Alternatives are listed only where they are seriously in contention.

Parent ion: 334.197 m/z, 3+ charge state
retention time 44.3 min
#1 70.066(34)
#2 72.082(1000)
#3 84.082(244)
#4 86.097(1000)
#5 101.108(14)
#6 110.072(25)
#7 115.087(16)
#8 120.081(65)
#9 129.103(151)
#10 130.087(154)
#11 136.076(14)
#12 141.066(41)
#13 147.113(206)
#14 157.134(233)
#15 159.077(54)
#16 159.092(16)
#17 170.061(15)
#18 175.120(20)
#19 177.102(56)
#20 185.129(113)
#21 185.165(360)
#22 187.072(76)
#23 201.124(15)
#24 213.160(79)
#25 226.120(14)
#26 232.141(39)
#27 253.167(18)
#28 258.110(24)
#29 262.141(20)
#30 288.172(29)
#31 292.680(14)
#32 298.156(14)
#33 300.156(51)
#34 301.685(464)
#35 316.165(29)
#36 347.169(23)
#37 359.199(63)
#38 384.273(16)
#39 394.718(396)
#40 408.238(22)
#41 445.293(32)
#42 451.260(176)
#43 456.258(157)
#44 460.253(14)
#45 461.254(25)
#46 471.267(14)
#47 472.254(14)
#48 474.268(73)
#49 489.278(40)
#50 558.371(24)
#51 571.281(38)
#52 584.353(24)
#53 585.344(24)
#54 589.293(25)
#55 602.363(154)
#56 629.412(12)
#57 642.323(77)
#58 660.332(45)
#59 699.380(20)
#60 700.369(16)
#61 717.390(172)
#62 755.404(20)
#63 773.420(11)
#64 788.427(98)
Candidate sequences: {"VLADIRADK": "99%"}
Modifications: none
Chemical formula: C43H77N13O14
Theoretical neutral mass: 999.5713 Da
Matched intensity: 85%
From protein: Extended synaptotagmin-2 (Esyt2, Q3TZZ7)
Residues: 442-450
Measured neutral mass: 999.569 Da
Residues whose order the peaks leave open: R6-A7
Assignments:
#1 70.066(34) [?]
#2 72.082(1000) [Imm-V]
#3 84.082(244) [Imm-K-NH3]
#4 86.097(1000) [Imm-L/I]
#5 101.108(14) [Imm-K]
#6 110.072(25) [?]
#7 115.087(16) [?]
#8 120.081(65) [?]
#9 129.103(151) [y1-H2O]
#10 130.087(154) [y1-NH3]
#11 136.076(14) [?]
#12 141.066(41) [?]
#13 147.113(206) [y1]
#14 157.134(233) [int. LA-CO]
#15 159.077(54) [int. AD-CO]
#16 159.092(16) [?]
#17 170.061(15) [?]
#18 175.120(20) [?]
#19 177.102(56) [?]
#20 185.129(113) [int. LA]
#21 185.165(360) [a2]
#22 187.072(76) [int. AD]
#23 201.124(15) [?]
#24 213.160(79) [b2]
#25 226.120(14) [?]
#26 232.141(39) [?]
#27 253.167(18) [?]
#28 258.110(24) [?]
#29 262.141(20) [y2]
#30 288.172(29) [?]
#31 292.680(14) [y5-H2O^2]
#32 298.156(14) [?]
#33 300.156(51) [int. LAD]
#34 301.685(464) [y5^2]
#35 316.165(29) [?]
#36 347.169(23) [?]
#37 359.199(63) [y6^2]
#38 384.273(16) [?]
#39 394.718(396) [y7^2]
#40 408.238(22) [?]
#41 445.293(32) [?]
#42 451.260(176) [y8^2]
#43 456.258(157) [int. ADIR]
#44 460.253(14) [?]
#45 461.254(25) [?]
#46 471.267(14) [y4-H2O]
#47 472.254(14) [y4-NH3]
#48 474.268(73) [?]
#49 489.278(40) [y4]
#50 558.371(24) [?]
#51 571.281(38) [?]
#52 584.353(24) [y5-H2O]
#53 585.344(24) [?]
#54 589.293(25) [?]
#55 602.363(154) [y5]
#56 629.412(12) [?]
#57 642.323(77) [?]
#58 660.332(45) [?]
#59 699.380(20) [y6-H2O]
#60 700.369(16) [y6-NH3]
#61 717.390(172) [y6]
#62 755.404(20) [?]
#63 773.420(11) [?]
#64 788.427(98) [y7]

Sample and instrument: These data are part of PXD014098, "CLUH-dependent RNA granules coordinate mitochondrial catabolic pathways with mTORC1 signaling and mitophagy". The specimen is from Mus musculus. The study asks how the mRNA-binding protein CLUH organises mitochondrial metabolism in liver cells in response to nutrients. Label-free proteomics compared primary hepatocytes from liver-specific Cluh knockout mice and wild-type littermates, under basal glucose-rich medium and after 2 h of HBSS starvation. The sample: material: primary hepatocytes; genotype: liver-specific Cluh knockout. Peptides were produced with trypsin as the protease. The spectra come from Q Exactive, and fragmentation was by HCD.